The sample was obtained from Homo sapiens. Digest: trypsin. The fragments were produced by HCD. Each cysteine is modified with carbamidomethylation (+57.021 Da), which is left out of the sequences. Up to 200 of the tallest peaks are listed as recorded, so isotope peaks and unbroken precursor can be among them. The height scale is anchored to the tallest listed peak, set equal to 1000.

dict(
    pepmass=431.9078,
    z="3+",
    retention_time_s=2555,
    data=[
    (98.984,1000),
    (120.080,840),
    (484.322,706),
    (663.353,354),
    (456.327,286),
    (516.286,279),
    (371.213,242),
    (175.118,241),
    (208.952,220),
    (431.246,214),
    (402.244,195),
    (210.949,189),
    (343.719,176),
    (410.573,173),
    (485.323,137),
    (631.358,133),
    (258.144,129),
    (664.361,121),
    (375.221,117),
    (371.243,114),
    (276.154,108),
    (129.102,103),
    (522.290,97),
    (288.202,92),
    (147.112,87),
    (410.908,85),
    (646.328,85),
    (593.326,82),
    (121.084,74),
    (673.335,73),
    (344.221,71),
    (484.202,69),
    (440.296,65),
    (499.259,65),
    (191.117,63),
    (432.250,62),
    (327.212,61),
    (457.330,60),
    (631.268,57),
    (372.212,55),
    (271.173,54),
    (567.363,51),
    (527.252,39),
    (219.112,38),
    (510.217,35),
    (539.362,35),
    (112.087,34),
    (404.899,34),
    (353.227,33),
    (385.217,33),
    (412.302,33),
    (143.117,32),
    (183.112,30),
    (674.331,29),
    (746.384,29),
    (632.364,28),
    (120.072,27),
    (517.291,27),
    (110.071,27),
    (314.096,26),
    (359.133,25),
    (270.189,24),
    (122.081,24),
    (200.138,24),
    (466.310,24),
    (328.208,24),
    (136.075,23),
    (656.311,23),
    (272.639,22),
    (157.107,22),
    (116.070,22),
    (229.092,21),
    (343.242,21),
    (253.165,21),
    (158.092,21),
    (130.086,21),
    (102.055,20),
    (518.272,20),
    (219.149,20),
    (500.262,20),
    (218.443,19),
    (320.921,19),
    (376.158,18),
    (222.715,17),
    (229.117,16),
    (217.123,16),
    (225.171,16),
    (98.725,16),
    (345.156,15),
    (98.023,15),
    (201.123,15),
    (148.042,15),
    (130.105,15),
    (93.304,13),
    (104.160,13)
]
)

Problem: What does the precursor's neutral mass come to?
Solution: 1292.702 Da, i.e. (m/z − 1.00728) × 3.

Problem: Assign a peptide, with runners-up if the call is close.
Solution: RITLM(ox)FNNLR (confidence 99%)

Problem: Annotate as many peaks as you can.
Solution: immonium F 120.080, b_4 484.322, y_5 663.353, a_4 456.327, y_4 516.286, y_1 175.118, y_3 402.244, prec-CH4SO^3 410.573, b_4 isotope 485.323, b_5 631.358, y_5 isotope 664.361, y_2 288.202, prec-CH4SO^3 isotope 410.908, y_5-NH3 646.328, immonium F isotope 121.084, y_4-NH3 499.259, a_4 isotope 457.330, y_2-NH3 271.173, immonium R-NH3 112.087, b_3-H2O 353.227, y_3-NH3 385.217, b_5 isotope 632.364, y_4 isotope 517.291, b_2 270.189, b_4-H2O 466.310, y_1-H2O 157.107, internal-NN 229.092, a_3 343.242, b_2-NH3 253.165, y_1-NH3 158.092, y_4-NH3 isotope 500.262, internal-FNN 376.158

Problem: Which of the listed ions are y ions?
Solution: y1, y2, y3, y4 and y5.

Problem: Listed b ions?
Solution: b2, b4 and b5.

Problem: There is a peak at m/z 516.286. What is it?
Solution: At m/z 516.286: y_4, corresponding to the last 4 residues (NNLR), charge 1+.

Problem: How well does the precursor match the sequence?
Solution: Calc. m/z 431.9081, error -0.6 ppm.